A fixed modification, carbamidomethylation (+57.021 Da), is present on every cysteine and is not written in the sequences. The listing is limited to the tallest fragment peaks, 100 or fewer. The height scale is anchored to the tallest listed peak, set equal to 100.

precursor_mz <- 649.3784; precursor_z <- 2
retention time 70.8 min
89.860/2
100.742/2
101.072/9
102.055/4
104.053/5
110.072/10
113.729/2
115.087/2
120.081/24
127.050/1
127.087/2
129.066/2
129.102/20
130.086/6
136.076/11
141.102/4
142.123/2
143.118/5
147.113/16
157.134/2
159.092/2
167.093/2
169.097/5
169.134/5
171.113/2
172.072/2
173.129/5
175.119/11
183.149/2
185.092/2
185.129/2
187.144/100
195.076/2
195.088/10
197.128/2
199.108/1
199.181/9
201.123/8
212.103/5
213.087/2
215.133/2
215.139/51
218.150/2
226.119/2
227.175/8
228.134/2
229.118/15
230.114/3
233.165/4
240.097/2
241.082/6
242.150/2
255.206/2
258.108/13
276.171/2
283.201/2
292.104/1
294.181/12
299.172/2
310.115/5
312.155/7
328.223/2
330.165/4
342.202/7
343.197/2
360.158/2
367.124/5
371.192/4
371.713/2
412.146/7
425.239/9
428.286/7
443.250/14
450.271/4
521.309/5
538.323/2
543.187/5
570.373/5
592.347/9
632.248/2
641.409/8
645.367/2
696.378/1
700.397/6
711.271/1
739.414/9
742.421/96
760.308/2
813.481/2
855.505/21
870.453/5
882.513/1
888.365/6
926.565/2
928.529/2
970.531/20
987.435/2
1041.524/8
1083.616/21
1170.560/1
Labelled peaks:
- 141.10: internal PA-CO
- 157.13: internal IA-CO
- 169.10: internal PA
- 175.12: y1
- 185.13: internal IA
- 187.14: a2
- 197.13: b2-H2O
- 199.18: internal II-CO
- 201.12: internal ID-CO
- 215.14: b2
- 227.18: internal II
- 228.13: internal NI
- 229.12: internal ID
- 299.17: internal NIA
- 328.22: b3
- 342.20: internal IID
- 371.71: y7^2+
- 425.24: b4-H2O
- 443.25: b4
- 538.32: b5-H2O
- 645.37: y6
- 742.42: y7
- 855.51: y8
- 970.53: y9
- 1083.62: y10
Rank 1: TIIDLPATNIAR [confident]
Mods: none
Chemical formula: C57H100N16O18
Monoisotopic mass: 1296.7402 Da
Explained intensity: 54%
Backbone bonds with an ion: 6 of 11
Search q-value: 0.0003
Peptide ends: one end was not made by the enzyme

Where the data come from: Protease: trypsin. Acquired on Q Exactive.